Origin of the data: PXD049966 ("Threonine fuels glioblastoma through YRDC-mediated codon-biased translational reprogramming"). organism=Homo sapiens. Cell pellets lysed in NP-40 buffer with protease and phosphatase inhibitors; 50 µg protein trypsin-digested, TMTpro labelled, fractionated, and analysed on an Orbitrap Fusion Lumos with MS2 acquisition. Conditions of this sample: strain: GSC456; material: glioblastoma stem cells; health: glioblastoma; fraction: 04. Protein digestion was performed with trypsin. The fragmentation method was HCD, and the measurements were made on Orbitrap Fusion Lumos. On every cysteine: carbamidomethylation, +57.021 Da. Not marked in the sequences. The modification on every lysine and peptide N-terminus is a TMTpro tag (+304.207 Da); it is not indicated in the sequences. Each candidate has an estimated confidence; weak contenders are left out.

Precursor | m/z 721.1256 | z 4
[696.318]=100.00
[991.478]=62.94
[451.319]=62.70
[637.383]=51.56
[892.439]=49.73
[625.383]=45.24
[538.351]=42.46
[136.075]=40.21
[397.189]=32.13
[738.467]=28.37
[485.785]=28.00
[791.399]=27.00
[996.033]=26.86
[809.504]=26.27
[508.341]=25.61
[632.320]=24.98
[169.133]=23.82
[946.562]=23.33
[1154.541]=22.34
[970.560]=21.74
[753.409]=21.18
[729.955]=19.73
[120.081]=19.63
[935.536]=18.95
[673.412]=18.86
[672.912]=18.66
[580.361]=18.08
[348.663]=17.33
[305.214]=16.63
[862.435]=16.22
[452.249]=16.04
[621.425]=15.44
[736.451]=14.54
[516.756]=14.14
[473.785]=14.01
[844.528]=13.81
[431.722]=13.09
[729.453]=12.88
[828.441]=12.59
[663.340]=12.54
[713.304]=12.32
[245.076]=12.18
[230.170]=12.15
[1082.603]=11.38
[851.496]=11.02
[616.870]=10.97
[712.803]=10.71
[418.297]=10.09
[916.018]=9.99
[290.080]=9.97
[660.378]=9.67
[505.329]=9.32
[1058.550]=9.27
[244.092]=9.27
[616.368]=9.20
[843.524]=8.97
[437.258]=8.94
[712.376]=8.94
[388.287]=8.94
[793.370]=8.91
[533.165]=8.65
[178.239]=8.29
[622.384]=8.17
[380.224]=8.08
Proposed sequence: M(ox)EDPVCENEILATLHAISSK, near certain, 99%
Modified residues: oxidation on M1
Molecular formula: C111[13C]14H207N27[15N]4O41S2
Cleavages seen: 13 of 19
Taxon: Homo sapiens
Observed mass: 2880.473 Da
Stretches of unproven order: E2-D3, C6-E9, A12-L14
Peak assignments: b3 = 696.318, y1 = 451.319, b5 = 892.439, y3 = 625.383, y2 = 538.351, y4 = 738.467, y5 = 809.504, b3-CH4SO = 632.320, y6 = 946.562, y11(2+)+i = 729.955, y10(2+)+i = 673.412, y10(2+) = 672.912, tag ion = 305.214, b1 = 452.249, y6(2+) = 473.785, y11(2+) = 729.453, b5-CH4SO = 828.441, y9(2+)+i = 616.870, y9(2+) = 616.368, b4 = 793.370, int(CENE) = 533.165